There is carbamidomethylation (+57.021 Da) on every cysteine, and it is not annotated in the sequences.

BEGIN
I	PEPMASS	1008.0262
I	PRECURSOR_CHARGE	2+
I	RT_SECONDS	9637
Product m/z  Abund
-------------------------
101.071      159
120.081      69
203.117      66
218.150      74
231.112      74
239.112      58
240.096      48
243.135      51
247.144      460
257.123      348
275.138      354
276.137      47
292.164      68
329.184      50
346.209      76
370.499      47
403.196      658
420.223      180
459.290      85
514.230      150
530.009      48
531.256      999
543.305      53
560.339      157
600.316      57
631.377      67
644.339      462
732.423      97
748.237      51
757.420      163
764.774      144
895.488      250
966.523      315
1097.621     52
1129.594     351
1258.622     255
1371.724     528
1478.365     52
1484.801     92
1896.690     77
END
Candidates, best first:
#1 (+26)-TFQQILEYAYTATLQAK (confidence 90%)
Bond coverage: 14 of 16 | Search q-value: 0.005 | From protein: Zinc finger and BTB domain containing 16 (Zbtb16, Q3UQ17) | Position in protein: 79-95 | Measured neutral mass: 2014.038 Da | Stretches of unproven order: T1-F2, A16-K17
Fragment assignments:
mz,ion
531.256,b4+
403.196,b3+
1371.724,y12+
644.339,b5+
247.144,a2+
275.138,b2+
1129.594,y10+
257.123,QQ internal
966.523,y9+
1258.622,y11+
895.488,y8+
757.420,b6+
101.071,Imm-Q
560.339,y5+
514.230,b4-NH3+
732.423,y7+
1484.801,y13+
459.290,y4+
346.209,y3+
218.150,y2+
120.081,Imm-F
631.377,y6+
543.305,y5-NH3+
243.135,LE internal
329.184,y3-NH3+

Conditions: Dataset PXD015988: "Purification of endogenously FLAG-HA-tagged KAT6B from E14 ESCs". Species sampled: Mus musculus. Recorded for this sample: strain: E14 embryonic stem cells; material: nuclear extract; genotype: endogenous N-terminal FLAG-HA-tagged Kat6b; treatment: FLAG affinity purification, bait KAT6B; extract: anti-FLAG pull-down eluate, in-gel trypsin digest. The protease used was trypsin. The spectra come from Orbitrap Fusion Lumos, and fragmentation was by HCD.